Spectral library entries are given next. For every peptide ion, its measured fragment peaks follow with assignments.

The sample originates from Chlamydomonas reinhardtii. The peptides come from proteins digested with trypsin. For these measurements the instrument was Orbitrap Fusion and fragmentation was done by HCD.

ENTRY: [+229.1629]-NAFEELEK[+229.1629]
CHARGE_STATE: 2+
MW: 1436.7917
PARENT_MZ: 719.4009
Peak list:
173.150  0.11
186.153  0.05
205.101  0.09
230.171  0.70 "intact tag"
247.197  0.05
316.218  0.09 "a1"
318.183  0.04
344.213  0.38 "b1"
376.276  0.48 "y1"
387.256  0.16 "a2"
415.251  0.34 "b2"
458.241  0.07
473.330  0.20
505.319  0.23 "y2"
534.325  0.08 "a3"
562.319  0.25 "b3"
618.405  0.28 "y3"
663.370  0.07 "a4"
691.363  0.33 "b4"
700.462  0.04
710.401  0.22 "precursor-H2O^2"
710.895  0.51 "precursor-NH3^2"
729.440  0.05 "y4-H2O"
747.448  0.28 "y4"
792.414  0.09 "a5"
820.407  0.43 "b5"
858.472  0.04 "y5-H2O"
863.525  0.07
876.490  0.28 "y5"
905.488  0.05
933.490  0.23 "b6"
1023.557  0.34 "y6"
1062.536  0.27 "b7"
1080.540  0.13
1094.597  0.23 "y7"
1208.639  0.19
1264.665  0.06
1265.664  0.13
1280.675  0.47
1282.686  1.00
Confidence: near certain, 99%

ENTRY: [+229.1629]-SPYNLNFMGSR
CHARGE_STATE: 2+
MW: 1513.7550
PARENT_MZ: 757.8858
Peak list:
120.081  0.10 "immonium F"
158.093  0.07 "y1-NH3"
173.150  0.09
175.119  0.17 "y1"
176.160  0.07
230.171  0.69 "intact tag"
245.125  0.05 "y2-NH3"
289.208  0.35 "a1"
302.146  0.10 "y3-NH3"
317.203  0.73 "b1"
319.172  0.05 "y3"
375.165  0.07 "internal PYN"
433.188  0.07 "y4-NH3"
450.216  0.07 "y4"
533.283  0.07
549.326  0.06 "a3"
577.320  0.12 "b3"
597.283  0.09 "y5"
671.436  0.05
691.363  0.33 "b4"
694.299  0.07 "y6-NH3"
711.325  0.12 "y6"
736.877  0.05
742.882  0.15
748.882  0.28 "precursor-H2O^2"
749.377  0.38 "precursor-NH3^2"
776.451  0.06 "a5"
804.448  0.19 "b5"
824.410  0.11 "y7"
918.491  0.31 "b6"
938.454  0.17 "y8"
1037.563  0.07 "a7"
1065.560  0.15 "b7"
1101.515  0.11 "y9"
1181.543  0.07 "y10-NH3"
1196.599  0.06 "b8"
1198.570  1.00 "y10"
1285.603  0.20
1357.638  0.25
1360.650  0.27
Confidence: near certain, 99%

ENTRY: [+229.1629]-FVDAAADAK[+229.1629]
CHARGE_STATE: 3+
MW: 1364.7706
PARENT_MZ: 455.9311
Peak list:
120.081  0.07 "immonium F"
141.066  0.05
159.077  0.10 "internal DA-CO"
173.476  0.05
187.072  0.07 "internal DA"
230.170  0.31 "intact tag"
376.276  0.64 "y1"
377.232  0.07
377.286  0.07
444.302  0.04
447.313  0.65 "y2"
476.308  0.08 "b2"
495.756  0.08
504.287  0.04
504.763  0.21
513.325  0.04
529.318  0.04
531.338  0.11
544.329  0.07 "y3-H2O"
545.355  0.04
562.341  0.59 "y3"
590.332  0.03
591.335  0.93 "b3"
604.828  0.23
605.835  0.29
606.334  0.33
615.364  0.06 "y4-H2O"
621.320  0.05
633.378  0.21 "y4"
661.364  0.04
662.372  1.00 "b4"
672.399  0.05
678.404  0.06
705.415  0.10 "a5"
733.410  0.63 "b5"
761.399  0.04
792.446  0.07
804.445  0.04 "b6"
919.478  0.05 "b7"
1057.543  0.03
Confidence: near certain, 99%

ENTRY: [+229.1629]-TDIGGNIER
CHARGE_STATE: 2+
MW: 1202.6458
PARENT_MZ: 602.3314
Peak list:
136.075  0.09
158.091  0.10 "y1-NH3"
173.468  0.09
175.119  0.81 "y1"
230.171  0.34 "intact tag"
269.123  0.09
287.135  0.12 "y2-NH3"
304.160  0.07 "y2"
331.218  0.12 "b1"
376.273  0.14
446.245  0.68 "b2"
447.315  0.06
548.290  0.33
559.330  0.20 "b3"
566.622  0.18
566.954  0.06
569.822  0.07
570.806  0.07
580.322  0.14
580.814  0.06
592.839  0.07
593.328  0.29 "precursor-H2O^2"
616.351  0.14 "b4"
645.327  0.19 "y6"
673.373  0.17 "b5"
758.416  0.97 "y7"
787.417  0.91 "b6"
872.503  0.11 "a7"
873.441  0.28 "y8"
900.502  0.33 "b7"
943.524  0.06
974.492  0.28
1001.549  0.09 "a8"
1029.540  0.56 "b8"
1031.522  0.11
1032.510  0.06
1045.544  0.06
1046.526  0.94
1048.539  0.90
1049.537  1.00
Confidence: near certain, 99%

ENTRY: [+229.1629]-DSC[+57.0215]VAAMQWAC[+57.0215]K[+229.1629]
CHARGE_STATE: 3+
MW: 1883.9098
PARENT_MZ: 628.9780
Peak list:
159.092  0.38 "immonium W"
173.468  0.32
230.170  0.61 "intact tag"
376.276  0.53 "y1"
381.687  0.19
447.314  0.21
473.328  0.19
513.291  0.19
515.302  0.43
536.306  0.80 "y2"
577.300  0.19
592.261  0.20 "b3"
600.353  0.20
602.873  0.16
607.349  0.95 "y3"
607.870  0.25
645.448  0.15
678.873  0.15
691.322  0.38 "b4"
713.441  0.15
744.520  0.60
760.375  0.24
762.370  0.53 "b5"
779.388  0.22
793.429  0.53 "y4"
812.508  0.17
833.402  1.00 "b6"
850.418  0.28
863.972  0.47
865.476  0.83
904.463  0.15 "y5-NH3"
916.571  0.33
921.488  0.18 "y5"
923.445  0.17
964.441  0.32 "b7"
1092.504  0.36 "b8"
1099.660  0.20
1100.678  0.16
1101.685  0.75
1103.700  0.46
Confidence: near certain, 99%